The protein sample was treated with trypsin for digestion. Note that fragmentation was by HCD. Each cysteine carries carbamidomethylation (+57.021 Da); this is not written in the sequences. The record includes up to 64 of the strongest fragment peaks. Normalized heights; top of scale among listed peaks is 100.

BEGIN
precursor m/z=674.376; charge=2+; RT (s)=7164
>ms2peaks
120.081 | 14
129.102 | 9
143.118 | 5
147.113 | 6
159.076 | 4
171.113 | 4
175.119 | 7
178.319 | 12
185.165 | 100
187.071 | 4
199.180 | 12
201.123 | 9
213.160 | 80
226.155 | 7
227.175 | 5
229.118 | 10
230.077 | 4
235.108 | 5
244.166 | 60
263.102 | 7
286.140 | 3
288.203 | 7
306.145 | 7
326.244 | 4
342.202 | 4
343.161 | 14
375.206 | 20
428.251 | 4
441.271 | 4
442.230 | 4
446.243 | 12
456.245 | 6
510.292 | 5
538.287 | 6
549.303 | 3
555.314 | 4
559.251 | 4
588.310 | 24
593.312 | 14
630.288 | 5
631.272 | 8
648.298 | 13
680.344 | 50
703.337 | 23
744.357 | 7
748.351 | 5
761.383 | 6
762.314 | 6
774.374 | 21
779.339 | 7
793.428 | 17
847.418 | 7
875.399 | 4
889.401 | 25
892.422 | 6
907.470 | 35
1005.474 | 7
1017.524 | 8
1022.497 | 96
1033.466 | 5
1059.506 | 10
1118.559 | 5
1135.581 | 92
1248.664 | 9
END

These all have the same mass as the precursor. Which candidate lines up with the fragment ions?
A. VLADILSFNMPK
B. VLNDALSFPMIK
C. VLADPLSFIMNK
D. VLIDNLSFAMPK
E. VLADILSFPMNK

Candidate D: VLIDNLSFAMPK. Matched fragment ions of the b and y series: 6 for A, 5 for B, 4 for C, 15 for D and 4 for E.

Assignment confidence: fairly confident
Identified fragments: 120.081 imm(F); 129.102 y1-H2O; 147.113 y1; 185.165 a2; 199.180 LI-CO internal; 201.123 LS internal; 213.160 b2; 226.155 y2-H2O; 227.175 LI internal; 229.118 ID internal; 230.077 DN internal; 235.108 SF internal; 244.166 y2; 306.145 SFA internal; 326.244 b3; 342.202 LID internal; 343.161 IDN internal; 375.206 y3; 441.271 b4; 446.243 y4; 456.245 LIDN internal; 538.287 b5-NH3; 555.314 b5; 593.312 y5; 680.344 y6; 793.428 y7; 907.470 y8; 1005.474 y9-NH3; 1022.497 y9; 1118.559 y10-NH3; 1135.581 y10; 1248.664 y11